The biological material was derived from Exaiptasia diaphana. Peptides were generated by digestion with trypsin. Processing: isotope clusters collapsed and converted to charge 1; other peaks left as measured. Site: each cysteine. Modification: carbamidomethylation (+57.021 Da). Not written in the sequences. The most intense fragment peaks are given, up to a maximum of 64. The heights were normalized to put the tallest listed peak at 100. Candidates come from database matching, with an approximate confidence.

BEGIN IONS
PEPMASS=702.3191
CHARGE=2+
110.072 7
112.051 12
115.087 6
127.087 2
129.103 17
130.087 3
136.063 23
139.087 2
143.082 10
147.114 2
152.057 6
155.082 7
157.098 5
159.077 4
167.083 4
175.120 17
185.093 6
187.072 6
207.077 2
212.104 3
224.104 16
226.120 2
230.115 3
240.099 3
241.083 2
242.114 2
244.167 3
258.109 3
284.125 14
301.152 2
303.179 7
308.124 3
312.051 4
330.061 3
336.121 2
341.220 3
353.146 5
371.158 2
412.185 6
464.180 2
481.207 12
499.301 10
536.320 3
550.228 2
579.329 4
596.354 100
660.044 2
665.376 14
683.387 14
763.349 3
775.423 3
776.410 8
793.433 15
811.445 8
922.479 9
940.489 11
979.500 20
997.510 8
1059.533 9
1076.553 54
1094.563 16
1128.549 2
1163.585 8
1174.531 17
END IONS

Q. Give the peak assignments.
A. y1 +R (175.120), y2 +Q (303.179), y4 +PV (499.301), y5 +P (596.354), y6 +S (683.387), y7 +Q (811.445), y8 +E (940.489), y9 +G (997.510), y10 +P (1094.563), b2 +AA (143.082), y5-NH3 (579.329), y6-H2O (665.376), y7-H2O (793.433), y8-H2O (922.479), y9-H2O (979.500), y10-H2O (1076.553), y11-H3PO4 (1163.585), b3-H3PO4 (212.104), a2 (115.087), int. PG-CO (127.087), int. PG (155.082), int. SP-CO (157.098), int. GE-CO (159.077), int. SP-H2O (167.083), int. SP (185.093), int. GE (187.072), int. EQ-CO (230.115), int. EQ-H2O (240.099), int. EQ (258.109), int. PGE (284.125), int. PGEQ (412.185)

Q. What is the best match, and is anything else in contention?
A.
1. AAS[Phospho]PGEQSPPVQR (90%)
2. AASPGEQS[Phospho]PPVQR (10%)
Too few site-determining ions to place the modification firmly.